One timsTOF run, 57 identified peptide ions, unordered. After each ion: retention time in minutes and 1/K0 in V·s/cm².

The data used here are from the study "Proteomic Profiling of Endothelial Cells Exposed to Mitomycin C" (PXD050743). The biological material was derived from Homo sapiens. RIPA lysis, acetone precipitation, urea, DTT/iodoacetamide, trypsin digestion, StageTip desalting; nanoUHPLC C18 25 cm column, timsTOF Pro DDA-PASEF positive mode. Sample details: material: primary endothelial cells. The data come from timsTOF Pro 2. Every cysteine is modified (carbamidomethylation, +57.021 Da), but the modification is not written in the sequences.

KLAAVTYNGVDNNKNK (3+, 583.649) RT 10.7 min; 1/K0 = 0.877
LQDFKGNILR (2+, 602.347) RT 22.2 min; 1/K0 = 0.934
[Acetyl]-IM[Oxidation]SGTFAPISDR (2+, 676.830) RT 32.8 min; 1/K0 = 0.942
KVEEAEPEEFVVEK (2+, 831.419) RT 22.2 min; 1/K0 = 1.054
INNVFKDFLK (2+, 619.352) RT 41.9 min; 1/K0 = 0.913
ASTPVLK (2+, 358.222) RT 12.7 min; 1/K0 = 0.723
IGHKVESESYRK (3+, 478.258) RT 5.8 min; 1/K0 = 0.782
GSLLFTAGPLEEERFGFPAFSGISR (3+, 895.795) RT 60.5 min; 1/K0 = 0.955
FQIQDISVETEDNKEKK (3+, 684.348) RT 25.3 min; 1/K0 = 0.909
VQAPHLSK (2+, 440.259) RT 9.5 min; 1/K0 = 0.783
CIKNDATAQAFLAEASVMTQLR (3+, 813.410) RT 55.1 min; 1/K0 = 1.088
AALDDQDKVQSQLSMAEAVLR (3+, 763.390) RT 46.9 min; 1/K0 = 1.017
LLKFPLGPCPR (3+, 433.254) RT 36.4 min; 1/K0 = 0.754
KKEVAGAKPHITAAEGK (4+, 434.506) RT 6.4 min; 1/K0 = 0.830
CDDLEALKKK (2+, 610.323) RT 9.8 min; 1/K0 = 0.928
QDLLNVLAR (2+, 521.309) RT 41.9 min; 1/K0 = 0.880
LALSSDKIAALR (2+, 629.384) RT 27.4 min; 1/K0 = 1.002
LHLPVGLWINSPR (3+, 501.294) RT 51.1 min; 1/K0 = 0.786
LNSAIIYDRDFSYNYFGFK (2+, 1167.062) RT 52.6 min; 1/K0 = 1.297
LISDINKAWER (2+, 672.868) RT 26.3 min; 1/K0 = 0.976
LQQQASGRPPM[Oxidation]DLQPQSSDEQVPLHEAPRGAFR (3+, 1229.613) RT 43.5 min; 1/K0 = 1.376
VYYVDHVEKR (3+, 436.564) RT 10.2 min; 1/K0 = 0.753
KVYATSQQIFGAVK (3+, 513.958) RT 25.3 min; 1/K0 = 0.783
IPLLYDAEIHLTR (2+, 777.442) RT 48.0 min; 1/K0 = 1.078
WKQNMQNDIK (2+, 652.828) RT 10.7 min; 1/K0 = 0.956
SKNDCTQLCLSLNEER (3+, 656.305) RT 24.3 min; 1/K0 = 0.847
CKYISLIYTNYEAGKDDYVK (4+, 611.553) RT 35.4 min; 1/K0 = 0.914
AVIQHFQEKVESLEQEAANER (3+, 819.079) RT 37.6 min; 1/K0 = 1.018
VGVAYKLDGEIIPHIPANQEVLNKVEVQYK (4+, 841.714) RT 49.1 min; 1/K0 = 1.062
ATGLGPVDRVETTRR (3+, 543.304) RT 14.3 min; 1/K0 = 0.844
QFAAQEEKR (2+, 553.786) RT 6.7 min; 1/K0 = 0.886
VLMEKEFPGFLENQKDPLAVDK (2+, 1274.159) RT 46.4 min; 1/K0 = 1.366
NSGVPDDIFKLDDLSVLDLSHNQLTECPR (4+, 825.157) RT 58.8 min; 1/K0 = 0.995
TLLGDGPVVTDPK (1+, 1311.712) RT 29.3 min; 1/K0 = 1.543
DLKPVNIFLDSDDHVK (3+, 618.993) RT 41.0 min; 1/K0 = 0.910
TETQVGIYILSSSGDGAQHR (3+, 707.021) RT 34.5 min; 1/K0 = 0.978
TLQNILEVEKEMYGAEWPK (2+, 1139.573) RT 54.4 min; 1/K0 = 1.298
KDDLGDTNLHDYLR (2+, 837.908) RT 26.6 min; 1/K0 = 1.058
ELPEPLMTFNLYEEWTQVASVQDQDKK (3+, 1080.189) RT 61.7 min; 1/K0 = 1.200
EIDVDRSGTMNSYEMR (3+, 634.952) RT 20.9 min; 1/K0 = 0.837
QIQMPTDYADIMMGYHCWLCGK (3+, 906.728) RT 58.2 min; 1/K0 = 1.090
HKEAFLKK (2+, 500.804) RT 5.8 min; 1/K0 = 0.843
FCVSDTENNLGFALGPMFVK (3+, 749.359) RT 59.9 min; 1/K0 = 0.976
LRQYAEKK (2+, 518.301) RT 5.0 min; 1/K0 = 0.843
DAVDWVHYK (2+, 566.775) RT 23.9 min; 1/K0 = 0.886
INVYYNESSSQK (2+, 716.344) RT 14.9 min; 1/K0 = 0.977
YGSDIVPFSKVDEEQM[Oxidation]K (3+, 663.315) RT 29.0 min; 1/K0 = 0.863
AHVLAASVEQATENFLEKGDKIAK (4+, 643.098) RT 46.3 min; 1/K0 = 0.909
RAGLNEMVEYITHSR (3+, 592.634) RT 38.8 min; 1/K0 = 0.882
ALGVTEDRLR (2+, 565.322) RT 15.0 min; 1/K0 = 0.924
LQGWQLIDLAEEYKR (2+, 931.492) RT 51.9 min; 1/K0 = 1.193
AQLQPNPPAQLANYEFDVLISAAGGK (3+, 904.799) RT 61.5 min; 1/K0 = 1.066
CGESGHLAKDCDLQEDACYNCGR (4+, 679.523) RT 13.2 min; 1/K0 = 0.912
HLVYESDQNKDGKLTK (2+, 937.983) RT 8.6 min; 1/K0 = 1.136
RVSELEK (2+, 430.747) RT 6.4 min; 1/K0 = 0.834
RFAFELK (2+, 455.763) RT 26.8 min; 1/K0 = 0.844
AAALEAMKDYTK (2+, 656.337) RT 19.3 min; 1/K0 = 0.982